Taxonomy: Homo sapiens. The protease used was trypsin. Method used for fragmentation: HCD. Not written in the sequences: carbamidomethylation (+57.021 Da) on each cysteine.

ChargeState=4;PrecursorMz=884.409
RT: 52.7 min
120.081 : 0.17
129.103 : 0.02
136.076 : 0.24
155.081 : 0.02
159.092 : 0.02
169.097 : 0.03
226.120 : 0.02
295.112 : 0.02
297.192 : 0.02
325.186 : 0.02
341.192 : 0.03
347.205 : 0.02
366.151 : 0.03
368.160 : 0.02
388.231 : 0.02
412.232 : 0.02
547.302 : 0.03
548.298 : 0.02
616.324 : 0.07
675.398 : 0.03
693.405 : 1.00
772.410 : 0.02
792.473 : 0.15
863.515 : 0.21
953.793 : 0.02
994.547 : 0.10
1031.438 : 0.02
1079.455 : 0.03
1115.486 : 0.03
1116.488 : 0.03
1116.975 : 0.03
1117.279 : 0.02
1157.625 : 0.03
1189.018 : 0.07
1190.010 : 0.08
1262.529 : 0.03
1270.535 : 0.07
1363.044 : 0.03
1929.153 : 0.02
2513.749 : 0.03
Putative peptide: QDREDDFDWNPADRDNAIGFYMAVPALAGHK
Assignment confidence: uncertain, 60%
Other contenders: something else (uncertain, 40%)
Neutral mass: 3533.607 Da
Peaks accounted for:
120.081 : 0.17 [imm. F]
129.103 : 0.02 [y1-H2O]
136.076 : 0.24 [imm. Y]
155.081 : 0.02 [?]
159.092 : 0.02 [imm. W]
169.097 : 0.03 [int. PA]
226.120 : 0.02 [?]
295.112 : 0.02 [int. YM]
297.192 : 0.02 [?]
325.186 : 0.02 [?]
341.192 : 0.03 [y3]
347.205 : 0.02 [y7 2+]
366.151 : 0.03 [int. YMA]
368.160 : 0.02 [int. GFY]
388.231 : 0.02 [y8-NH3 2+]
412.232 : 0.02 [y4]
547.302 : 0.03 [int. PALAGH]
548.298 : 0.02 [?]
616.324 : 0.07 [?]
675.398 : 0.03 [?]
693.405 : 1.00 [y7]
772.410 : 0.02 [?]
792.473 : 0.15 [y8]
863.515 : 0.21 [y9]
953.793 : 0.02 [?]
994.547 : 0.10 [y10]
1031.438 : 0.02 [?]
1079.455 : 0.03 [?]
1115.486 : 0.03 [?]
1116.488 : 0.03 [?]
1116.975 : 0.03 [?]
1117.279 : 0.02 [?]
1157.625 : 0.03 [y11]
1189.018 : 0.07 [?]
1190.010 : 0.08 [?]
1262.529 : 0.03 [b21-NH3 2+]
1270.535 : 0.07 [?]
1363.044 : 0.03 [?]
1929.153 : 0.02 [?]
2513.749 : 0.03 [?]